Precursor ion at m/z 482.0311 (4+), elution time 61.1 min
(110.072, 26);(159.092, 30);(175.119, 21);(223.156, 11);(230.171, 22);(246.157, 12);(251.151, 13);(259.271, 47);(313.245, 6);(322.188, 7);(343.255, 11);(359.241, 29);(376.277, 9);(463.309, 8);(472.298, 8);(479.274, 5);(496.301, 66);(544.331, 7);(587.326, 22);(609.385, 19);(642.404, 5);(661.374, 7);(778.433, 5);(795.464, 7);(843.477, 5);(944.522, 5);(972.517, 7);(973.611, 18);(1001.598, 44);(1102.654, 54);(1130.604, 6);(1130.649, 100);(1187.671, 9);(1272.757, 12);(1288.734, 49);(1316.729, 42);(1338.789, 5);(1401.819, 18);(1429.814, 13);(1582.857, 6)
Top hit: [TMT6plex]-LEDGK[TMT6plex]EWLHIAR
Confidence: very strong, 99%
Modified residues: a TMT 6/10/11-plex tag on the N-terminus and a TMT 6/10/11-plex tag on K5
Elemental formula: C82[13C]8H143N21[15N]2O23
Share of listed intensity explained: 84%
Bond coverage: 10 of 11
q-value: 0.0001
Species: Bacillus subtilis
Observed mass: 1924.095 Da
Order not shown by the fragments: G4-K5
Fragment assignments:
| m/z | ion |
|---|---|
| 175.119 | y1 |
| 246.157 | y2 |
| 359.241 | y3 |
| 496.301 | y4 |
| 609.385 | y5 |
| 795.464 | y6 |
| 1338.789 | y9 |
| 1582.857 | y11 |
| 343.255 | b1 |
| 472.298 | b2 |
| 587.326 | b3 |
| 1001.598 | b5 |
| 1130.649 | b6 |
| 1316.729 | b7 |
| 1429.814 | b8 |
| 479.274 | y4-17 |
| 778.433 | y6-17 |
| 973.611 | a5 |
| 1102.654 | a6 |
| 1288.734 | a7 |
| 1401.819 | a8 |
| 223.156 | int(LH-28) |
| 251.151 | int(LH) |
| 322.188 | int(HIA) |
| 544.331 | int(GK[TMT6plex]E) |
| 110.072 | H immonium |
| 159.092 | W immonium |
| 230.171 | cleaved tag |

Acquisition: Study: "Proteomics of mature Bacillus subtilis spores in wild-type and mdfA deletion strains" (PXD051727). Sample origin: Bacillus subtilis PY79. The sample: strain: PY79; material: mature spores; extract: high pH reversed-phase peptide fraction; fraction: 5. The protease used was trypsin. Spectrometer: Orbitrap Fusion.